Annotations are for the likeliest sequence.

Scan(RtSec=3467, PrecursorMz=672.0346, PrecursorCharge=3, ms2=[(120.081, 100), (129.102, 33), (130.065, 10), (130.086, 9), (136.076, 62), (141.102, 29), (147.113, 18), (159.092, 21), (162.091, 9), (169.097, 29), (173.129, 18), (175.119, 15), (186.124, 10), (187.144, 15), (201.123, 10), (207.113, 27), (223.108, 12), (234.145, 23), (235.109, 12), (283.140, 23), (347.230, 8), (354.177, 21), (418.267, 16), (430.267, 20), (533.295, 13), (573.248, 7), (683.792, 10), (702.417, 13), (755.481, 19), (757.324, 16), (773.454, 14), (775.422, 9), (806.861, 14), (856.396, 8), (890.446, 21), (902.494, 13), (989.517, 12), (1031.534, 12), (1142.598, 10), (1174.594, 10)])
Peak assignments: y1 +R = 175.119; y6 = 755.481; a2 = 187.144
Proposed peptide: TLM[+15.9949]APVDSTVEVPIIEKR, 60% or VDLVKPKGIDIDNEMISK, 15%

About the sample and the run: Sample conditions: organism: Metallosphaera javensis; material: whole cells; treatment: none (host monoculture). Protease used: trypsin. Note that the data were acquired on Orbitrap Exploris 480 with HCD fragmentation.